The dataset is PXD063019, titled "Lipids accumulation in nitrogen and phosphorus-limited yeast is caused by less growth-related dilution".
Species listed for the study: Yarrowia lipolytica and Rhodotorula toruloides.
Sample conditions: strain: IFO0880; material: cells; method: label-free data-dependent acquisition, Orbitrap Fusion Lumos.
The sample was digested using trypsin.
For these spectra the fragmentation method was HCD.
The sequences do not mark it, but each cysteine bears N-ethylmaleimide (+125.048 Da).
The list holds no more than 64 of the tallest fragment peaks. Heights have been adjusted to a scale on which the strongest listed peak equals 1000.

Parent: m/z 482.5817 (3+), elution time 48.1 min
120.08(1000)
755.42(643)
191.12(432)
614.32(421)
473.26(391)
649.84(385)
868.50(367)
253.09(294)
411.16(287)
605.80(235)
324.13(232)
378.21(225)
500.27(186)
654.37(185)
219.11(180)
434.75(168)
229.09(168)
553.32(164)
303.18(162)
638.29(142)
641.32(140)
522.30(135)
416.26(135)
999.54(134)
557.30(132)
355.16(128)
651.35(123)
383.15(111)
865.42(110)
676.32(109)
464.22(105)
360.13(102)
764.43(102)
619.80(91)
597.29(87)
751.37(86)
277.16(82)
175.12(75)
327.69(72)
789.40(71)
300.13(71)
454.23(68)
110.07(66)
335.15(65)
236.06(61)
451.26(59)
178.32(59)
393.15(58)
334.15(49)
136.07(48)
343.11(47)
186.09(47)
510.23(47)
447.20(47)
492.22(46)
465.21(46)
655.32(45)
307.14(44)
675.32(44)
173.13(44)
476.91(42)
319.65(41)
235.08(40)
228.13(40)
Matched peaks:
m/z 120.08: Imm-F
m/z 755.42: y7
m/z 191.12: a2
m/z 614.32: y11²⁺
m/z 649.84: y12²⁺
m/z 868.50: y8
m/z 605.80: y11-NH3²⁺
m/z 378.21: y7²⁺
m/z 500.27: y9²⁺
m/z 654.37: y6
m/z 219.11: b2
m/z 434.75: y8²⁺
m/z 229.09: NN internal
m/z 553.32: y5
m/z 303.18: y3
m/z 641.32: y12-NH3²⁺
m/z 416.26: y4
m/z 999.54: y9
m/z 557.30: y10²⁺
m/z 360.13: NNM internal
m/z 277.16: y5²⁺
m/z 175.12: y1
m/z 327.69: y6²⁺
m/z 300.13: ANN internal
m/z 110.07: Imm-H
m/z 186.09: AN internal
m/z 447.20: b4
m/z 476.91: precursor-NH3³⁺
Sequence: FANNMITTHLGAR - 99%
Molecular formula: C62H100N20O18S; Error: -0.9 ppm; Intensity explained: 63%; Cleavages seen: 11 of 12; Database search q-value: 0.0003; Stretches of unproven order: G11-A12